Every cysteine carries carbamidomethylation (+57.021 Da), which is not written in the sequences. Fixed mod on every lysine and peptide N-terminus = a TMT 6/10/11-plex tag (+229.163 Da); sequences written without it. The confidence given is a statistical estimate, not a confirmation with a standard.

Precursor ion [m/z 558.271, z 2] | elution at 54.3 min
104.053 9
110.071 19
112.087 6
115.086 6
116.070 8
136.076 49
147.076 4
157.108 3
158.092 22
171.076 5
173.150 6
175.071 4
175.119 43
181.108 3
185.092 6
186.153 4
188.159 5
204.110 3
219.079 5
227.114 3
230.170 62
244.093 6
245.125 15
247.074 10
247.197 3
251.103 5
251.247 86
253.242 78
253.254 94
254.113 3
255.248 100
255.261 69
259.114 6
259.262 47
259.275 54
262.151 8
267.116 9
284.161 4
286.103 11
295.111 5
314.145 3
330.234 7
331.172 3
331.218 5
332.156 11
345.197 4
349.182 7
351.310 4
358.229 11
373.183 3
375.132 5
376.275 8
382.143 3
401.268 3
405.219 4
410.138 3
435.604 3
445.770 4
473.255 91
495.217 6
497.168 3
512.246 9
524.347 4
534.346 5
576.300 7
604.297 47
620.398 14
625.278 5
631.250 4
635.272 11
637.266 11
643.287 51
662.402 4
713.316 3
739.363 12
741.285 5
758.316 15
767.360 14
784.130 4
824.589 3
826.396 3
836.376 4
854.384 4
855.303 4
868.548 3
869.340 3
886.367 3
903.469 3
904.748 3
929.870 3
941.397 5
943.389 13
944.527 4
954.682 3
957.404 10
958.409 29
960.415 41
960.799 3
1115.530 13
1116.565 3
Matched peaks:
* 175.12 = y1
* 262.15 = y2
* 349.18 = y3
* 512.25 = y4
* 643.29 = y5
* 758.32 = y6
* 358.23 = b1
* 473.26 = b2
* 604.30 = b3
* 767.36 = b4
* 854.38 = b5
* 157.11 = y1-H2O
* 158.09 = y1-NH3
* 245.13 = y2-NH3
* 331.17 = y3-H2O
* 332.16 = y3-NH3
* 495.22 = y4-NH3
* 625.28 = y5-H2O
* 741.29 = y6-NH3
* 836.38 = b5-H2O
* 330.23 = a1
* 576.30 = a3
* 739.36 = a4
* 826.40 = a5
* 1115.53 = parent
* 382.14 = MYS internal
* 410.14 = DMY internal
* 497.17 = DMYS internal
* 104.05 = imm(M)
* 112.09 = imm(R-NH3)
* 136.08 = imm(Y)
* 230.17 = intact tag
Best hit: QDMYSSR [high, 99%]
Elemental formula: C43[13C]4H75N12[15N]O16S
Theoretical neutral mass: 1114.5280 Da
Intensity explained: 38%
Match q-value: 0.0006
Precursor neutral mass: 1114.527 Da
Stretches of unproven order: none

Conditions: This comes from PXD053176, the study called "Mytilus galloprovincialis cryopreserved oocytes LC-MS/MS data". The sample material stems from Mytilus galloprovincialis. Conditions of this sample: material: oocytes; multiplexed conditions: seawater control, DMSO 1.5 M, ethylene glycol 1.5 M, each cryoprotectant with flash freezing or monitored slow freezing; fraction: 2. The digesting enzyme was trypsin. MS instrument: LTQ Orbitrap Elite.